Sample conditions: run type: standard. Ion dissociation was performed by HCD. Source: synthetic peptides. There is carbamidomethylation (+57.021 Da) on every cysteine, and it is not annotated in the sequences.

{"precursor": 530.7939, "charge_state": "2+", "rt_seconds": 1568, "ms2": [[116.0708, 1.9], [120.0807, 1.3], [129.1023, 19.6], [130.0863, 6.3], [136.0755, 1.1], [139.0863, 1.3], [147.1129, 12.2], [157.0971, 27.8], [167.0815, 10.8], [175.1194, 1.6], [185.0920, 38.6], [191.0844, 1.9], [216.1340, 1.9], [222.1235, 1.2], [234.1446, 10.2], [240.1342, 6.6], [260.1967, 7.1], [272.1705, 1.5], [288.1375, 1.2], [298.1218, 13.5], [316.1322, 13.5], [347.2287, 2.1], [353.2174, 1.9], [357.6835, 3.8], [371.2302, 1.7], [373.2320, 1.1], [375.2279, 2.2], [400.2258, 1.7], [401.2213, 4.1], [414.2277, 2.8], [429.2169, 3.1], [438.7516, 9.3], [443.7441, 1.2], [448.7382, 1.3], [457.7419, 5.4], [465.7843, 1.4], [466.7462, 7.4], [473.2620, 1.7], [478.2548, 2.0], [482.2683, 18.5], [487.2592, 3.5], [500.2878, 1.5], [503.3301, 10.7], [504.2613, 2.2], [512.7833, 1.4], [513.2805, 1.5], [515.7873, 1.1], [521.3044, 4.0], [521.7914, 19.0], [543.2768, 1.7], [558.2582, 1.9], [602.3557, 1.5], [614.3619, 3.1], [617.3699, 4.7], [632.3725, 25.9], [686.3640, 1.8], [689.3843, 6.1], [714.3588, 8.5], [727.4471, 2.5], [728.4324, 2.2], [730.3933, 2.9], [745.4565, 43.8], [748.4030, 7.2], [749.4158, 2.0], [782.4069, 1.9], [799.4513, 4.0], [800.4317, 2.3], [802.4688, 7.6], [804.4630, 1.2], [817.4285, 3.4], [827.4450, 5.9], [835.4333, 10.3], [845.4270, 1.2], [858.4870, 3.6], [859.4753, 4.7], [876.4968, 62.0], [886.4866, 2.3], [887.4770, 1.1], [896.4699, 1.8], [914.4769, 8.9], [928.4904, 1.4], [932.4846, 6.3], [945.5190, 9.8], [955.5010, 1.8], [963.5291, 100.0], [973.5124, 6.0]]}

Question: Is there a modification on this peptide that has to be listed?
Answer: No, there is none to report.

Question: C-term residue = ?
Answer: Lysine (K)

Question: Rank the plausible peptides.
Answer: PSMLERISK
Certainty: 0.99

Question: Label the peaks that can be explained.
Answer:
963.53	y8
876.50	y7
745.46	y6
185.09	b2
157.10	a2
632.37	y5
129.10	y1-18
521.79	precursor-18^2+
482.27	y8^2+
316.13	b3
298.12	b3-18
147.11	y1
167.08	b2-18
503.33	y4
234.14	y2
945.52	y8-18
438.75	y7^2+
914.48	b8
714.36	b6
130.09	y1-17
827.45	b7
457.74	b8^2+
859.48	y7-17
401.22	a4
799.45	a7
357.68	b6^2+
858.49	y7-18
614.36	y5-18
429.22	b4
414.23	b7^2+
727.45	y6-18
886.49	a8
728.43	y6-17
347.23	y3
216.13	y2-18
558.26	b5
896.47	b8-18
686.36	a6
473.26	y8-18^2+
448.74	b8-18^2+
288.14	a3
373.23	y6^2+